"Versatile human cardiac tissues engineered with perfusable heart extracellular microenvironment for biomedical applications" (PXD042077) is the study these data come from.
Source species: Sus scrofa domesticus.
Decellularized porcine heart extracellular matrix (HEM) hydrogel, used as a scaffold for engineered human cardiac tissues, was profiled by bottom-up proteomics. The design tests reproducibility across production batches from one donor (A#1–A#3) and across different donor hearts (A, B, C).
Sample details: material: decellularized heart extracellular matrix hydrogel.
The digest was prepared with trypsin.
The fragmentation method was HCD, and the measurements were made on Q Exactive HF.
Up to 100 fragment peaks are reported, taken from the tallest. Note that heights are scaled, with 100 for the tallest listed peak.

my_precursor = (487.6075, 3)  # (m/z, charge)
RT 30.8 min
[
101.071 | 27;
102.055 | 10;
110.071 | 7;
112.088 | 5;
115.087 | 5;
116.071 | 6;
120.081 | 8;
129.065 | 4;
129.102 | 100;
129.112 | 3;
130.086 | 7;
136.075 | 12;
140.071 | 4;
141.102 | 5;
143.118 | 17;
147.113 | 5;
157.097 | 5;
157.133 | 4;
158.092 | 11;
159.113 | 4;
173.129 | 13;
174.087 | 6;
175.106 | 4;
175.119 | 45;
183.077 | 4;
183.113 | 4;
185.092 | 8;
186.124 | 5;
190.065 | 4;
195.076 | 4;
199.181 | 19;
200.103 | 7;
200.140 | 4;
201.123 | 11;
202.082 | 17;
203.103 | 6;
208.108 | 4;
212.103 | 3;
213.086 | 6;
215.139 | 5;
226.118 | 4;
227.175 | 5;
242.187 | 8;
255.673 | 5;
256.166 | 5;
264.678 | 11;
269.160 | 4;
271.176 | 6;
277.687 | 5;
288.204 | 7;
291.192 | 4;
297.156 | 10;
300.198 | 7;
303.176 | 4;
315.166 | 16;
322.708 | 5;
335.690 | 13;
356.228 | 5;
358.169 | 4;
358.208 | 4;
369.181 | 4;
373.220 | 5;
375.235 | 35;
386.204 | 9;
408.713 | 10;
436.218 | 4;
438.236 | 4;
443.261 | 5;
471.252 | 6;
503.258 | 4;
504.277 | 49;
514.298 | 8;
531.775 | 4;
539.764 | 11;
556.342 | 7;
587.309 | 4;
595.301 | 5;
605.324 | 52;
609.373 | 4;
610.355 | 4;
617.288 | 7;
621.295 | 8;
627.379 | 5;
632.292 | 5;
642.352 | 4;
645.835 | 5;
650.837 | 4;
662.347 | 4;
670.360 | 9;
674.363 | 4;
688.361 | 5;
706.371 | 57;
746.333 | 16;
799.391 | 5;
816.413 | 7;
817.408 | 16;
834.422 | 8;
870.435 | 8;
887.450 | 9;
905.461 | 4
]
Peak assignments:
175.119,y1 +R
288.204,y2 +L
375.235,y3 +S
504.277,y4 +E
605.324,y5 +T
706.371,y6 +T
834.422,y7 +Q
905.461,y8 +A
674.363,y12(2+)
242.187,b2 +LK
356.228,b3 +N
443.261,b4 +S
556.342,b5 +L
627.379,b6 +A
587.309,b11(2+)
158.092,y1-NH3
271.176,y2-NH3
358.208,y3-NH3
688.361,y6-H2O
816.413,y7-H2O
817.408,y7-NH3
408.713,y7-H2O(2+)
887.450,y8-H2O
609.373,b6-H2O
610.355,b6-NH3
297.156,int. NSL-H2O
315.166,int. NSL
386.204,int. NSLA
101.071,imm(Q)
102.055,imm(E)
112.088,imm(R-NH3)
129.112,imm(R)
Interpretation: LKNSLAQTTESLR
How sure: firm, 99%
Other candidates: none close
Chemical formula: C61H109N19O22 | Backbone bonds with an ion: 12 of 12